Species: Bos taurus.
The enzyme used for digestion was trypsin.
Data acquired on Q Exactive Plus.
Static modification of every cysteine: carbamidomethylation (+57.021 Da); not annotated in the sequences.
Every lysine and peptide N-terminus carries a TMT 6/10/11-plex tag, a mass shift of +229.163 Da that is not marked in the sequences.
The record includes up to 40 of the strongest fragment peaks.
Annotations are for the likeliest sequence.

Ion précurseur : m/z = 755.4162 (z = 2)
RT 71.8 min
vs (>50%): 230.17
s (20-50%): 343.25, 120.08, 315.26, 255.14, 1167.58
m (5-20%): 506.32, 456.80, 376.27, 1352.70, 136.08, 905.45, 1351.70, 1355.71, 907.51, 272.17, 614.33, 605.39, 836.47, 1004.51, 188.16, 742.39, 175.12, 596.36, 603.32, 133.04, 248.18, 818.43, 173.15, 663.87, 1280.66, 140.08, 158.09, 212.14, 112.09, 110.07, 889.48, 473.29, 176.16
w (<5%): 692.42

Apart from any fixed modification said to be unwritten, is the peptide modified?
No, none to report.

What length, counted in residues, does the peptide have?
The peptide is 12 residues long.

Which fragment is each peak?
230.17 cleaved tag | 343.25 b1 | 120.08 imm F | 315.26 a1 | 255.14 y2-NH3 | 1167.58 y11 | 506.32 b2 | 136.08 imm Y | 905.45 y9 | 907.51 b7 | 272.17 y2 | 605.39 b3 | 836.47 b6 | 1004.51 y10 | 175.12 y1 | 603.32 y5 | 818.43 y8 | 158.09 y1-NH3 | 112.09 imm R-NH3 | 889.48 b7-H2O | 692.42 b4

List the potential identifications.
IYVSGSAPSFPR
Probability: 99%
Competing matches: none in contention

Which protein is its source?
Vitronectin (VTN, Q3ZBS7), residues 350 to 361.

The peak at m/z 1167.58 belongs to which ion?
The signal at m/z 1167.58 corresponds to y11, namely the last 11 residues (YVSGSAPSFPR), charge 1+.

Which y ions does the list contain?
y1, y2, y5, y8, y9, y10 and y11.

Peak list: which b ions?
b1, b2, b3, b4, b6 and b7.